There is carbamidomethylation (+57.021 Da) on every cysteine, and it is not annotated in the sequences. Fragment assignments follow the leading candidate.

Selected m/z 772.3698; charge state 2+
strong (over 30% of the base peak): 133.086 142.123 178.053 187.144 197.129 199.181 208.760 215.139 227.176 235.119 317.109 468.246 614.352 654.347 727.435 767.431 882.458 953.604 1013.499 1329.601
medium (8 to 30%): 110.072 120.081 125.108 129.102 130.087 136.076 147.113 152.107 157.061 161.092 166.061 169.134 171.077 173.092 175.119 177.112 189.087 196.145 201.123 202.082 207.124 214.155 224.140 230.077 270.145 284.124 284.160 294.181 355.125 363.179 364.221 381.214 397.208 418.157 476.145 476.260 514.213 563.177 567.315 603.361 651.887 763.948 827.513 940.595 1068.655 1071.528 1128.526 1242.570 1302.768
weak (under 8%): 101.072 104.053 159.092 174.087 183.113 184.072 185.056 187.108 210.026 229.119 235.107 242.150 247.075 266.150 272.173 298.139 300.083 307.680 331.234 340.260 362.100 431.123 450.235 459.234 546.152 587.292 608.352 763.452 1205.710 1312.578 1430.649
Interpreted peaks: 147.113 -> y1; 294.181 -> y2; 381.214 -> y3; 468.246 -> y4; 567.315 -> y5; 654.347 -> y6; 767.431 -> y7; 882.458 -> y8; 1013.499 -> y9; 1128.526 -> y10; 1242.570 -> y11; 1329.601 -> y12; 1430.649 -> y13; 215.139 -> b2; 129.102 -> y1-H2O; 130.087 -> y1-NH3; 450.235 -> y4-H2O; 1312.578 -> y12-NH3; 197.129 -> b2-H2O; 284.160 -> b3-H2O; 514.213 -> b5-NH3; 187.144 -> a2; 317.109 -> int(SND); 362.100 -> int(DMD); 418.157 -> int(TSND); 476.145 -> int(NDMD); 104.053 -> imm(M); 120.081 -> imm(F)
Leading candidate: LTSNDMDISVSSFK (0.99)
Modifications: none | Chemical formula: C65H106N16O25S | Calculated mass: 1542.7236 Da | Precursor error: +1.0 ppm | Bond coverage: 13 of 13 | Residues whose order the peaks leave open: none

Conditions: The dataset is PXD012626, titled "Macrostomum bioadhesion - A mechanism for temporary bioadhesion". Material from Macrostomum lignano was analysed. The sample: strain: DV1; material: tail tissue; extract: deglycosylated. The protein sample was treated with trypsin for digestion. The instrument was Q Exactive, and the fragmentation method was HCD.